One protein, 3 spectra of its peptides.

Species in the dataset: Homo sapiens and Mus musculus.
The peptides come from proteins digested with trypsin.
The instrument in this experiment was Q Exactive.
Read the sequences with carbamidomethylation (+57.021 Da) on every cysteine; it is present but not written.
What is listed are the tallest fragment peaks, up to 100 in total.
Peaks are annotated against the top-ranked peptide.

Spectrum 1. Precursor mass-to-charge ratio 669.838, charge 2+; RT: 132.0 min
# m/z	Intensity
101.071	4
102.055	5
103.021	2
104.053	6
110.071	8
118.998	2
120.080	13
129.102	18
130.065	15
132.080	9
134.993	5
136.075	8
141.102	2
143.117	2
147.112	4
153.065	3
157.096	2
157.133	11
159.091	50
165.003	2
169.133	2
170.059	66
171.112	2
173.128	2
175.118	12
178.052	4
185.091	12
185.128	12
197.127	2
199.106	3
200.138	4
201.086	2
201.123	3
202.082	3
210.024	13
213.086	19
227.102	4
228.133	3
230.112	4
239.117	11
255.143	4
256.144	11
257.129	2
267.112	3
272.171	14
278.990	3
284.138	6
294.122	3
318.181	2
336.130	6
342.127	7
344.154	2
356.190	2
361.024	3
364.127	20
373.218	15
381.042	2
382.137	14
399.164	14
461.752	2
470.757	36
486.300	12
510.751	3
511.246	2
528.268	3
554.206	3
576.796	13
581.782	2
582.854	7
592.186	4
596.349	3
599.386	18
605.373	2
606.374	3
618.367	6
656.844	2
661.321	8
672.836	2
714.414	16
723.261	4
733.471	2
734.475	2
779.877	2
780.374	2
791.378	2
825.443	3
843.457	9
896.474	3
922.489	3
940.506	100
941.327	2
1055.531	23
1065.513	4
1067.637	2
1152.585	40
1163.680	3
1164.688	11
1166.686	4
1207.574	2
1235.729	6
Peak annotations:
175.118 y1 +R
272.171 y2 +P
373.218 y3 +T
486.300 y4 +L
599.386 y5 +L
714.414 y6 +D
843.457 y7 +E
940.506 y8 +P
470.757 y8^2
1055.531 y9 +D
528.268 y9^2
1152.585 y10 +P
576.796 y10^2
284.138 b2 +WP
399.164 b3 +D
255.143 y2-NH3
356.190 y3-NH3
825.443 y7-H2O
922.489 y8-H2O
461.752 y8-H2O^2
256.144 a2
661.321 precursor-NH3^2
171.112 internal TP-CO
185.091 internal PD-CO
199.106 internal TP
213.086 internal PD
227.102 internal PE
342.127 internal DPE
554.206 internal PDPED
102.055 imm(E)
159.091 imm(W)
Shortlist:
#1 WPDPEDLLTPR [confident, 99%]

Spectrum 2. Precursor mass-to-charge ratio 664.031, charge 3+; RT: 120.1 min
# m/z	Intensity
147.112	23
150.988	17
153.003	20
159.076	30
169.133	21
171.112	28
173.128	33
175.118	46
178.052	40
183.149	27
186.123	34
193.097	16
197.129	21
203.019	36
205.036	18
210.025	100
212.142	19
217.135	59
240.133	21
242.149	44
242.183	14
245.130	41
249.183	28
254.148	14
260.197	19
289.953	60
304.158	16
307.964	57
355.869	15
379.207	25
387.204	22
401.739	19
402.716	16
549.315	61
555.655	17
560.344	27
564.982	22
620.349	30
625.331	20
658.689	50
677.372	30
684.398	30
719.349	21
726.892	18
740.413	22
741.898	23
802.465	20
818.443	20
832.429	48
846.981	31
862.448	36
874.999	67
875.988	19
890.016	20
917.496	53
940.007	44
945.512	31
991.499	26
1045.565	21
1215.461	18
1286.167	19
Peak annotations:
175.118 y1 +R
304.158 y2 +E
560.344 y4 +KK
802.465 y6 +LE
401.739 y6^2
917.496 y7 +D
1045.565 y8 +Q
159.076 b2 +SA
719.349 b6
832.429 b7 +L
945.512 b8 +L
Shortlist:
#1 SARFQELLQDLEKKER [confident, 99%]
Further peaks fit a co-eluting peptide: MLVSGQGPVMENAQGLGFR/3 at m/z 664.33, with b2 245.130, y3 379.207, y5 549.315, y6 677.372, y8 862.448

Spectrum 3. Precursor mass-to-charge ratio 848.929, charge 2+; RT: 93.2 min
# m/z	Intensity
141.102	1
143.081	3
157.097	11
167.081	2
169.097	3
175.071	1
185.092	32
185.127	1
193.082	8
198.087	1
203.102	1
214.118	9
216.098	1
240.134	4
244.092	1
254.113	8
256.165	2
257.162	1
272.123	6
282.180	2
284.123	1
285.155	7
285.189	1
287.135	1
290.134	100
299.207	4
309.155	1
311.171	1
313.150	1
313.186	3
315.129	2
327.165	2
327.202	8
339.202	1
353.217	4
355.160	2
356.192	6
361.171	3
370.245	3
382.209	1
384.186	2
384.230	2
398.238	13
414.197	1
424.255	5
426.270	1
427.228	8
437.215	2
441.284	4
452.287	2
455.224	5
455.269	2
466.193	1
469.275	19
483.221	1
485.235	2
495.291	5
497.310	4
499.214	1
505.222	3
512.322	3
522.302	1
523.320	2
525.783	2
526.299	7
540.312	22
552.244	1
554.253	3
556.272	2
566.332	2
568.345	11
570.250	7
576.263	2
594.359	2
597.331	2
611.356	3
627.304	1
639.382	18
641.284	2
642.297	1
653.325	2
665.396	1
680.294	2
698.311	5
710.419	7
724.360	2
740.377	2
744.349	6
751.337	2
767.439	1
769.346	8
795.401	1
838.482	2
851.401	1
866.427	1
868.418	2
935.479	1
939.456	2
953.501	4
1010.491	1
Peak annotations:
193.082 y2 +SS
290.134 y3 +P
361.171 y4 +A
505.222 y6 +SG
576.263 y7 +A
744.349 y9 +PA
143.081 b2 +AA
214.118 b3 +A
327.202 b4 +L
398.238 b5 +A
469.275 b6 +A
540.312 b7 +A
639.382 b8 +V
710.419 b9 +A
838.482 b10 +Q
953.501 b11 +D
175.071 y2-H2O
272.123 y3-H2O
522.302 b7-H2O
299.207 a4
370.245 a5
441.284 a6
141.102 internal PA-CO
157.097 internal PS-CO
167.081 internal PS-H2O
169.097 internal PA
185.092 internal PS
185.127 internal AL
198.087 internal ASG-H2O
216.098 internal ASG
240.134 internal PAA
244.092 internal QD
256.165 internal AAL
284.123 internal DPA
287.135 internal AASG
313.150 internal SGAP
313.186 internal AAAV
315.129 internal AQD
327.165 internal PAAS
355.160 internal DPAA
384.186 internal PAASG
414.197 internal VAQD
455.224 internal PAASGA
Shortlist:
#1 AAALAAAVAQDPAASGAPSS [confident, 99%]

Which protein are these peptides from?
Large ribosomal subunit protein mL64 (GADD45GIP1, Q8TAE8, Homo sapiens).

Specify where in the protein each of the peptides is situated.
WPDPEDLLTPR (39-49), SARFQELLQDLEKKER (172-187), AAALAAAVAQDPAASGAPSS (203-222).

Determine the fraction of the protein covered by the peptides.
Together they cover 47 out of 222 residues (21%).